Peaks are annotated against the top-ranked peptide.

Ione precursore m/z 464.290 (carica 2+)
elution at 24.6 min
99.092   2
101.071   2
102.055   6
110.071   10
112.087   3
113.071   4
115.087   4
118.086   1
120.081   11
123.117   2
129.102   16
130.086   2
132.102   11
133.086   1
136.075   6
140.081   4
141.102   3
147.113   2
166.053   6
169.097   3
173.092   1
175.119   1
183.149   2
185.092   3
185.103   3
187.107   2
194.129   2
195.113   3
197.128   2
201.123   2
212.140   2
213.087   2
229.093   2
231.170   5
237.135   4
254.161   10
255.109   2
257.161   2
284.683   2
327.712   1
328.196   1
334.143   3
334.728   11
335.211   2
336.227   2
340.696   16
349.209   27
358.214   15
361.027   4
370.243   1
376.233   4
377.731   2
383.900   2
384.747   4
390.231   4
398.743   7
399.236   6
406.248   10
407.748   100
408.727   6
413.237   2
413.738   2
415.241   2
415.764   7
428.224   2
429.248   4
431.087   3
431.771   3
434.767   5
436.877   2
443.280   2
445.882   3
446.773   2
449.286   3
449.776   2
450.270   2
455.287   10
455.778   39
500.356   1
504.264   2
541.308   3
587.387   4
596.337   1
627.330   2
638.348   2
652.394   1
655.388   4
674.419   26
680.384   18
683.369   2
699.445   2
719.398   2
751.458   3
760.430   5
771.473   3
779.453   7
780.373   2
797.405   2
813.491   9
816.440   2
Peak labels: [(132.102, "y1 +L"), (231.170, "y2 +V"), (500.356, "y4 +LR"), (587.387, "y5 +S"), (674.419, "y6 +S"), (415.764, "y7++ +R"), (254.161, "b2 +PR"), (428.224, "b4 +SS"), (541.308, "b5 +L"), (349.209, "b6++ +R"), (398.743, "b7++ +V"), (370.243, "y3-NH3"), (813.491, "y7-NH3"), (237.135, "b2-NH3"), (680.384, "b6-NH3"), (340.696, "b6-NH3++"), (779.453, "b7-NH3"), (390.231, "b7-NH3++"), (455.287, "prec-H2O++"), (455.778, "prec-NH3++"), (112.087, "immonium R-NH3")]
Suggested sequence: PRSSLRVL (secure)
Modified residues: none; Chemical formula: C40H74N14O11; Order taken from the database: none

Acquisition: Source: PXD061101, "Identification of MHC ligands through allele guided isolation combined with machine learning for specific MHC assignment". Derived from Homo sapiens. Sample conditions: strain: LP-1; material: cell line MHC class I immunopeptides; extract: 35% acetonitrile C18 elution. Enzyme field: none; sample not digested. Fragmentation was carried out by HCD, with Q Exactive as the instrument.